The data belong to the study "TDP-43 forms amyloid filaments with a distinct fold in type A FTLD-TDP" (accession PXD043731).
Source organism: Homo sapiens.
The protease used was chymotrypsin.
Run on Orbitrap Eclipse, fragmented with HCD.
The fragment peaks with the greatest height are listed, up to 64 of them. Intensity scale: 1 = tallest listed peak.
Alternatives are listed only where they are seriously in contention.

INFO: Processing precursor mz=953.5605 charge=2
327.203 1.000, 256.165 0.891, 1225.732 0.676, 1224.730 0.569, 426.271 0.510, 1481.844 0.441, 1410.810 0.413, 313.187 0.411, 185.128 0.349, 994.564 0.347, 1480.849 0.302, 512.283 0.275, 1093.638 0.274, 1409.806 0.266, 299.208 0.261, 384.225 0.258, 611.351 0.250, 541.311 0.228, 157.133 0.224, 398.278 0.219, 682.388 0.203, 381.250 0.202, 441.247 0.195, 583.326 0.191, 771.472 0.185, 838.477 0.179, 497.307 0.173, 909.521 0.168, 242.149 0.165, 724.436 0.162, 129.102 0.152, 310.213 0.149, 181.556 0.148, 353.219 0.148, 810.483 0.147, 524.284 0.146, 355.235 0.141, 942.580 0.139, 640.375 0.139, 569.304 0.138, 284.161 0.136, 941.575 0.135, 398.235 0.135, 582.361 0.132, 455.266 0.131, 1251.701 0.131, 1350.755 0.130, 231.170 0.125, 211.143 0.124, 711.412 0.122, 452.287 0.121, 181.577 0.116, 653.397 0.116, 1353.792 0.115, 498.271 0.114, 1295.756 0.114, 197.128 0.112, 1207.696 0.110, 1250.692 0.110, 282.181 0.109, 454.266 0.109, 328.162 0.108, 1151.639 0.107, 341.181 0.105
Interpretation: ALAAVAGGAPSVGIKAANGVVL
Assignment confidence: good, 90%
Close rivals: nothing close
PTMs: none; Chemical formula: C85H148N24O25; Monoisotopic mass: 1905.1047 Da; Precursor error: +0.9 ppm; Intensity explained: 64%; Backbone bonds with an ion: 10 of 21; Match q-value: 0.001; Protein match: Proteasome subunit alpha type-2 (PSMA2, P25787); Species: Homo sapiens; Measured neutral mass: 1905.106 Da
Marked peaks:
327.203 1.000 = b4, 256.165 0.891 = b3, 1225.732 0.676 = y13 M+1, 1224.730 0.569 = y13, 426.271 0.510 = b5, 1481.844 0.441 = y17 M+1, 1410.810 0.413 = y16 M+1, 313.187 0.411 = AAVA internal, 185.128 0.349 = b2, 994.564 0.347 = ?, 1480.849 0.302 = y17, 512.283 0.275 = ?, 1093.638 0.274 = ?, 1409.806 0.266 = y16, 299.208 0.261 = a4, 384.225 0.258 = ?, 611.351 0.250 = b8, 541.311 0.228 = ?, 157.133 0.224 = a2, 398.278 0.219 = a5, 682.388 0.203 = b9, 381.250 0.202 = ?, 441.247 0.195 = ?, 583.326 0.191 = ?, 771.472 0.185 = y8, 838.477 0.179 = b20^2+, 497.307 0.173 = b6, 909.521 0.168 = y21-NH3^2+, 242.149 0.165 = AAV internal, 724.436 0.162 = ?, 129.102 0.152 = ?, 310.213 0.149 = ?, 181.556 0.148 = ?, 353.219 0.148 = ?, 810.483 0.147 = ?, 524.284 0.146 = ?, 355.235 0.141 = LAAV internal, 942.580 0.139 = y10 M+1, 640.375 0.139 = ?, 569.304 0.138 = ?, 284.161 0.136 = PSV internal, 941.575 0.135 = y10, 398.235 0.135 = ?, 582.361 0.132 = PSVGIK internal, 455.266 0.131 = ?, 1251.701 0.131 = ?, 1350.755 0.130 = ?, 231.170 0.125 = y2, 211.143 0.124 = ?, 711.412 0.122 = ?, 452.287 0.121 = ?, 181.577 0.116 = ?, 653.397 0.116 = ?, 1353.792 0.115 = ?, 498.271 0.114 = ?, 1295.756 0.114 = y14, 197.128 0.112 = ?, 1207.696 0.110 = y13-NH3, 1250.692 0.110 = ?, 282.181 0.109 = ?, 454.266 0.109 = PSVGI internal, 328.162 0.108 = ?, 1151.639 0.107 = ?, 341.181 0.105 = PSVG internal